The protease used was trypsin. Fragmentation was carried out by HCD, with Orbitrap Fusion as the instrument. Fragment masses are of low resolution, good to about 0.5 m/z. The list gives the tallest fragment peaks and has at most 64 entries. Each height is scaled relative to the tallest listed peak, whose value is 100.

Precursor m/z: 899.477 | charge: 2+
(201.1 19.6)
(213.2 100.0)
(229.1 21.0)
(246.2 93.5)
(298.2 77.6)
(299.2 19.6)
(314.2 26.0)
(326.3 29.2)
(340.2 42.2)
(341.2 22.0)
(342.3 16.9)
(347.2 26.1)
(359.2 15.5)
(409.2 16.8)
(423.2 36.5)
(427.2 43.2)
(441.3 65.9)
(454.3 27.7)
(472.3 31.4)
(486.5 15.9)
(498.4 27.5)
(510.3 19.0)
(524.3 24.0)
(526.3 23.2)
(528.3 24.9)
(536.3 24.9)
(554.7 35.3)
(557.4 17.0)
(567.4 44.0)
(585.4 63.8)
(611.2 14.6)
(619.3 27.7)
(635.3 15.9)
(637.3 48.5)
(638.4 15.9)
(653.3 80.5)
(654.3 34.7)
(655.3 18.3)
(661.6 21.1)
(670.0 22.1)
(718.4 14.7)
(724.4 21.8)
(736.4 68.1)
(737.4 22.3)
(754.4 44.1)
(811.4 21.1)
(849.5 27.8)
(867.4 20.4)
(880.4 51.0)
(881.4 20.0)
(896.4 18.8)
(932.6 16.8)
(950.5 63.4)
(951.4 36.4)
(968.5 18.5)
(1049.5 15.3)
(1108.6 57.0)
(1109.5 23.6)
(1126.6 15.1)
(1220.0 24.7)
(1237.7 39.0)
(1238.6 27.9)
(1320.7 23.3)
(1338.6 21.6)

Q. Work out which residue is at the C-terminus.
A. Residue: glutamine (Q).

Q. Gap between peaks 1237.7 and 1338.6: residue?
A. The gap equals 100.9 and corresponds to threonine (T), which has a residue mass of 101.0.

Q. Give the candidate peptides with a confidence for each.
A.
* VLLDGSPESPLETITVQ [99%]

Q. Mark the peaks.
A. b(2) 213.2, y(2)-NH3 229.1, y(2) 246.2, a(3) 298.2, b(3) 326.3, y(3) 347.2, b(4) 441.3, b(5) 498.4, a(6) 557.4, b(6)-H2O 567.4, b(6) 585.4, b(8) 811.4, b(9)-H2O 880.4, b(9)-H2O isotope 881.4, b(11) 1108.6, b(11) isotope 1109.5, b(12) 1237.7, b(12) isotope 1238.6, b(13)-H2O 1320.7, b(13) 1338.6